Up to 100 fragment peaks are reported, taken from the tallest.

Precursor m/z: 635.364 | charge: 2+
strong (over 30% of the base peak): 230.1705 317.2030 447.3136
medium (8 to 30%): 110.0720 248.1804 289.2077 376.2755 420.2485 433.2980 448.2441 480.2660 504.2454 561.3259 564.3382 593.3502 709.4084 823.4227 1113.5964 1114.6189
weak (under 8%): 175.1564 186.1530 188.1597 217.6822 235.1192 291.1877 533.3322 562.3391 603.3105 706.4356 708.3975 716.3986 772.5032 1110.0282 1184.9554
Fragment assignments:
m/z 230.1705: intact tag
m/z 289.2077: a1
m/z 317.2030: b1
m/z 376.2755: y1
m/z 420.2485: a2
m/z 447.3136: y2
m/z 448.2441: b2
m/z 533.3322: a3
m/z 561.3259: b3
m/z 562.3391: y3
m/z 708.3975: b4
m/z 709.4084: y4
m/z 823.4227: b5
Proposed peptide: (tmt)-SMLFDAK(tmt) (99%)
Modifications: a TMT 6/10/11-plex tag on the N-terminus and a TMT 6/10/11-plex tag on K7; Elemental formula: C52[13C]8H98N10[15N]2O15S; Intensity explained: 64%; Protein match: ATP synthase subunit b (atp5pb, Q5XJJ3); Protein's organism: Danio rerio; Residues whose order the peaks leave open: none

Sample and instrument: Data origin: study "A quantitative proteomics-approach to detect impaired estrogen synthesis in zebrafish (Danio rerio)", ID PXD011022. The sample analysed here came from Danio rerio. The sample: material: liver; time: 21 days exposure. The digest was prepared with trypsin. Note that the instrument was Q Exactive.